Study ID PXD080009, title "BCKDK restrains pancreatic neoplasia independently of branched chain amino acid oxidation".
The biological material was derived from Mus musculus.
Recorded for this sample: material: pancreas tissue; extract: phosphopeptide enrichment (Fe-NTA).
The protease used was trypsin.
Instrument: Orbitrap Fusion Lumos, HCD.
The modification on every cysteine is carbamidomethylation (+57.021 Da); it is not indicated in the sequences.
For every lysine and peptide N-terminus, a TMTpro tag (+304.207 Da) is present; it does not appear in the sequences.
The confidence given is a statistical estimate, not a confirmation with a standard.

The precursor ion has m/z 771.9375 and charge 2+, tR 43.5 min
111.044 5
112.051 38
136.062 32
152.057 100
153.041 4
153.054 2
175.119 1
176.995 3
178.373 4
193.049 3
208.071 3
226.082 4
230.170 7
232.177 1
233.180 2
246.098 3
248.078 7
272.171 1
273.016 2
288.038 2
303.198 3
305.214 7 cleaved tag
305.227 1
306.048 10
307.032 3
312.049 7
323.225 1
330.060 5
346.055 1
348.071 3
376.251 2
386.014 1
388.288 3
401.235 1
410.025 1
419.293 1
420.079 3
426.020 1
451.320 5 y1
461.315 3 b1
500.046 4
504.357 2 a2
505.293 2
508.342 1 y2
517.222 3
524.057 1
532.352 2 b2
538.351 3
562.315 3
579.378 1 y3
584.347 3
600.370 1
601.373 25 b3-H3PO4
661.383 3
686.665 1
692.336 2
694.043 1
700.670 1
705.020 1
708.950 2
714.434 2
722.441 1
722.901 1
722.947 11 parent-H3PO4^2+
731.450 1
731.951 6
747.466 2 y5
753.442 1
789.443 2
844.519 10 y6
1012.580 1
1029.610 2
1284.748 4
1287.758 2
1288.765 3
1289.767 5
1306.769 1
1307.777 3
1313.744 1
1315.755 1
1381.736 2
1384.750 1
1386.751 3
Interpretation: RAS[Phospho]PPAAGK 90%
Mods: phosphorylation on S3 | Formula: C52[13C]14H114N15[15N]4O20P | Precursor error: +1.8 ppm | Share of listed intensity explained: 17% | Bond coverage: 7 of 8 | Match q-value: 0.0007 | Protein: La-related protein 4B (Larp4b, Q6A0A2) | Species: Mus musculus | Residues the ladder does not order: P5-A6